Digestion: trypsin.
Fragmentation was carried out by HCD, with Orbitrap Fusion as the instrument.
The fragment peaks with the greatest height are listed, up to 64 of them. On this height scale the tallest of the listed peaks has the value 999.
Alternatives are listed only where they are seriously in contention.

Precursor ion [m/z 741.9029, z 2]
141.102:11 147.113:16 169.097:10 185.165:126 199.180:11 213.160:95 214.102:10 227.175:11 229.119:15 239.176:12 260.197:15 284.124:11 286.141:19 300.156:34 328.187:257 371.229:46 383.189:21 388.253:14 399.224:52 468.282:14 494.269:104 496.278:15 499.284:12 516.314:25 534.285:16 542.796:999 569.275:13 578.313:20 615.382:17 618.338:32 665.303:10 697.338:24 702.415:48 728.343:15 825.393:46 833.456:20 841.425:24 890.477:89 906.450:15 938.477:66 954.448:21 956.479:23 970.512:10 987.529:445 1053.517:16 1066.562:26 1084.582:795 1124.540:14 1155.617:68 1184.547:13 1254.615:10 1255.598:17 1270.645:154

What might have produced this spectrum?
  VLDAPPGMSVQQIK	high, 99%

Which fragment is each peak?
ion	m/z
int AP-CO	141.102
y1	147.113
int AP	169.097
a2	185.165
b2	213.160
int LD	229.119
y2	260.197
int DAP	284.124
int LDA	300.156
b3	328.187
y3-NH3	371.229
y3	388.253
b4	399.224
a5	468.282
y9++	494.269
b5	496.278
y4-NH3	499.284
y4	516.314
y10-NH3++	534.285
y10++	542.796
int PPGMSV	569.275
y11++	578.313
y5	615.382
y6	702.415
y7	833.456
y8	890.477
y9-NH3	970.512
y9	987.529
y10-H2O	1066.562
y10	1084.582
y11	1155.617
y12	1270.645

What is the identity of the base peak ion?
m/z 542.796: y10++, the last 10 residues (PPGMSVQQIK), charge 2+.

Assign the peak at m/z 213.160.
It is b2 at m/z 213.160: the first 2 residues (VL), charge 1+.